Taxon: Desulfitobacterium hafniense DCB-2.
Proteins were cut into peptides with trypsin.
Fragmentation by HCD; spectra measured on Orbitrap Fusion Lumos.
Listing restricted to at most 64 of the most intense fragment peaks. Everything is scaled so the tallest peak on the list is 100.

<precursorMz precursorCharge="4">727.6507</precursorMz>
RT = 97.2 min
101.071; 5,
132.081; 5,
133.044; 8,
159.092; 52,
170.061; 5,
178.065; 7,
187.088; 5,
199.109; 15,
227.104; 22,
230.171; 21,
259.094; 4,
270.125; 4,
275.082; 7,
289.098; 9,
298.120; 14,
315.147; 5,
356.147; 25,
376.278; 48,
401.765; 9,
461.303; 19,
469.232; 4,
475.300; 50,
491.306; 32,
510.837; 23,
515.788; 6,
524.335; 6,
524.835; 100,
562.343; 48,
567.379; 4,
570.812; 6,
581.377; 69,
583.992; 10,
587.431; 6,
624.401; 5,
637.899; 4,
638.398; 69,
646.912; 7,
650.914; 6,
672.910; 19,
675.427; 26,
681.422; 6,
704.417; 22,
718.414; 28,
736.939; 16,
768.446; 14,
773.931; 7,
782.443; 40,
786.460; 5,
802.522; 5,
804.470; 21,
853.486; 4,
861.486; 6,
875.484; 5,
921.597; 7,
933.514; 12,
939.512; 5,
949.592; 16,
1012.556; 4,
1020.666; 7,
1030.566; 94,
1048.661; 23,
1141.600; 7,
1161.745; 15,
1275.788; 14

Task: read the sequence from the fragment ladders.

In neutral form, the 4+ precursor at m/z 727.6507 has a mass of 2906.574 Da.

In the y series, reading runs from the C-terminus and begins at water plus a proton (19.018):
y1 376.278: +357.260 = K(+229.16)
y2 491.306: +115.028 = D
y3 562.343: +71.037 = A
y4 675.427: +113.084 = L/I
y5 804.470: +129.043 = E
y6 933.514: +129.044 = E
y7 1030.566: +97.052 = P
MH+ - last y ion: 1877.01 = a gap, not read here

Starting from a proton (1.007), the b series reads from the N-terminus:
b1 587.431: +586.424 = K(+229.16) with the terminal +229.16
b? 802.522: +215.091 = a gap (could be N + T, or Q + S, in either order)
b? 949.592: +147.070 = F
b? 1048.661: +99.069 = V
b? 1161.745: +113.084 = L/I
b? 1275.788: +114.043 = N

Given the precursor mass, the b ion at 1275.788 and the y ion at 1030.566 break bonds that are 602.23 apart: a gap, not read here

These singly charged ions give only part of the sequence: [TMT6plex]-K[TMT6plex](215.091 Da)FVLN(602.23 Da)PEELADK[TMT6plex]. I and L are not distinguished.

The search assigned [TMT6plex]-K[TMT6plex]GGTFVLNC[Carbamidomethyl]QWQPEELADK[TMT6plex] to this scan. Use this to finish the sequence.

GGT weighs 215.091, for the gap of 215.091.
C[Carbamidomethyl]QWQ weighs 602.227, for the gap of 602.23.
Its calculated mass is 2906.557 Da, and the precursor gives 2906.574.

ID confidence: 0.99
Peaks accounted for: 376.278 is y1; 491.306 is y2; 562.343 is y3; 675.427 is y4; 804.470 is y5; 933.514 is y6; 1030.566 is y7; 515.788 is y7 2+; 587.431 is b1; 802.522 is b4; 401.765 is b4 2+; 949.592 is b5; 475.300 is b5 2+; 1048.661 is b6; 524.835 is b6 2+; 1161.745 is b7; 581.377 is b7 2+; 1275.788 is b8; 638.398 is b8 2+; 718.414 is b9 2+; 782.443 is b10 2+; 875.484 is b11 2+; 939.512 is b12 2+; 786.460 is y5-H2O; 1012.556 is y7-H2O; 1141.600 is y8-NH3; 570.812 is y8-H2O 2+; 773.931 is b10-NH3 2+; 921.597 is a5; 1020.666 is a6; 199.109 is int PE-CO; 227.104 is int PE; 259.094 is int EE; 275.082 is int NC[Carbamidomethyl]; 289.098 is int C[Carbamidomethyl]Q; 315.147 is int QW; 356.147 is int PEE; 469.232 is int PEEL; 101.071 is imm. Q; 133.044 is imm. C(cam); 159.092 is imm. W; 230.171 is tag ion